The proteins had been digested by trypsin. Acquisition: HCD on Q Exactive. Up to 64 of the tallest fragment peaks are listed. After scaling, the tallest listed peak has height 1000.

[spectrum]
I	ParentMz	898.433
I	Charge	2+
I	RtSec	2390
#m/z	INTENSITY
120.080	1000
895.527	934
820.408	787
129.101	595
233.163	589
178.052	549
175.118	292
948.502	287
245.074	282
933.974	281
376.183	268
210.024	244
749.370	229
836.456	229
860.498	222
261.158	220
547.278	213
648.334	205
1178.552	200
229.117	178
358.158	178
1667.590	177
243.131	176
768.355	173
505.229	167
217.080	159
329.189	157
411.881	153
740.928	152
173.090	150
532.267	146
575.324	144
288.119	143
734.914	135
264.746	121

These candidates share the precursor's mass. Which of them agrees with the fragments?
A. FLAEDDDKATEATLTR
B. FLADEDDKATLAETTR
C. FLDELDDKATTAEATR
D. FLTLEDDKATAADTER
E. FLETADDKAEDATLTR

C (FLDELDDKATTAEATR).

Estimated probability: 99%
Fragment ions: [(120.080, "imm F"), (173.090, "internal AT"), (175.118, "y1"), (217.080, "internal DE-28"), (229.117, "internal LD"), (233.163, "a2"), (243.131, "internal EL"), (245.074, "internal DE"), (261.158, "b2"), (329.189, "y3-18"), (358.158, "internal LDE"), (376.183, "b3"), (505.229, "b4"), (532.267, "y10(2+)"), (547.278, "y5"), (749.370, "y7"), (768.355, "y14(2+)"), (820.408, "y8"), (948.502, "y9"), (1178.552, "y11")]